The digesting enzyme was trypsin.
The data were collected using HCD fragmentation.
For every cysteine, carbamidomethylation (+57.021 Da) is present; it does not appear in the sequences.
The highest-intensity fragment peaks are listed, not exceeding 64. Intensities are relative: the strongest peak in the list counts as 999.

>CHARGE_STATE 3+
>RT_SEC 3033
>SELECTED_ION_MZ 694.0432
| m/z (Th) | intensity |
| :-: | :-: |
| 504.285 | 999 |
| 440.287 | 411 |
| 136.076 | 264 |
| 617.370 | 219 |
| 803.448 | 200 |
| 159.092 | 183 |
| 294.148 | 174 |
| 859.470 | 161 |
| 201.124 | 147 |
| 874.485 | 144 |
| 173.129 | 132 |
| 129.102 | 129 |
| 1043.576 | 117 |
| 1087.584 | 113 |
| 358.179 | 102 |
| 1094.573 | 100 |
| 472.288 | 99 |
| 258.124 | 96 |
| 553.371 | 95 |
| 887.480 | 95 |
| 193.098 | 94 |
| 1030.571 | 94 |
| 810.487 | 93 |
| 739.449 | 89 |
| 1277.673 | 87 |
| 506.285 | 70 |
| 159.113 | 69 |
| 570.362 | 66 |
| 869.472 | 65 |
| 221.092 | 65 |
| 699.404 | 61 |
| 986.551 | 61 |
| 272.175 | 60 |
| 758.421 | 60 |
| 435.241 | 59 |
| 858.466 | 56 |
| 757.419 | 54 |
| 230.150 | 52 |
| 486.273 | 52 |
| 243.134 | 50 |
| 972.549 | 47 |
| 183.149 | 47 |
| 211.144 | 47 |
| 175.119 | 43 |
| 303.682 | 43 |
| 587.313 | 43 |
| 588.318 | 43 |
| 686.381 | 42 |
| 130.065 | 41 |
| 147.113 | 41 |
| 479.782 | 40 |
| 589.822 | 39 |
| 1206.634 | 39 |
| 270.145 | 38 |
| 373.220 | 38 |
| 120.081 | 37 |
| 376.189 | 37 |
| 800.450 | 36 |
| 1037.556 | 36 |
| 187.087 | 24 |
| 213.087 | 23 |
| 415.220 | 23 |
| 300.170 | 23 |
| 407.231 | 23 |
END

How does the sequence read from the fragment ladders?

For precursor m/z 694.0432 and charge 3+: neutral mass 2079.108 Da.

y ladder from the C-terminus, baseline water + proton = 19.018:
y1 147.113: +128.095 = K
y2 294.148: +147.035 = M(+15.99)
y3 407.231: +113.083 = L/I
y4 504.285: +97.054 = P
y5 617.370: +113.085 = L/I
y6 803.448: +186.078 = W
y7 874.485: +71.037 = A
y8 1037.556: +163.071 = Y
y9 1094.573: +57.017 = G
Delta mass, final y ion to intact peptide (MH+): 985.54 = a gap that this step does not resolve

b ladder, starting at 1.007 for a proton, read from the N-terminus:
b ion 570.362: +569.355 = a gap that this step does not resolve
b ion 699.404: +129.042 = E
b ion 800.450: +101.046 = T
b ion 887.480: +87.030 = S
b ion 986.551: +99.071 = V
b ion 1043.576: +57.025 = G
b ion 1206.634: +163.058 = Y
b ion 1277.673: +71.039 = A

Sequence with mass gaps: [gap 569.355]ETSVGYAWLPLM(+15.99)K. L stands for leucine or isoleucine, which have the same mass.

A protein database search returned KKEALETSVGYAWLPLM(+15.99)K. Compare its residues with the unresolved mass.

Gap 569.355 -> KKEAL (569.354)
The peptide's calculated mass is 2079.107 Da.

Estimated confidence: 99%
Peak labels: 129.102 b2^2, 136.076 Imm-Y, 147.113 y1, 159.092 Imm-W, 183.149 internal LP-28, 193.098 internal GY-28, 211.144 internal LP, 221.092 internal GY, 230.150 y2-64, 243.134 internal LE, 258.124 internal AW, 272.175 internal WL-28, 294.148 y2, 300.170 internal WL, 358.179 internal PLM(+15.99), 407.231 y3, 435.241 b8-18^2, 440.287 y4-64, 486.273 y4-18, 504.285 y4, 553.371 y5-64, 570.362 b5, 617.370 y5, 699.404 b6, 739.449 y6-64, 800.450 b7, 803.448 y6, 810.487 y7-64, 869.472 b8-18, 874.485 y7, 887.480 b8, 986.551 b9, 1030.571 y9-64, 1037.556 y8, 1043.576 b10, 1094.573 y9, 1206.634 b11, 1277.673 b12
Likely co-fragmented peptide: SLVDLTAVDVPTR (2+, m/z 693.38): 175.119 y1, 201.124 b2, 373.220 y3, 415.220 b4, 472.288 y4, 587.313 y5, 686.381 y6, 757.419 y7, 858.466 y8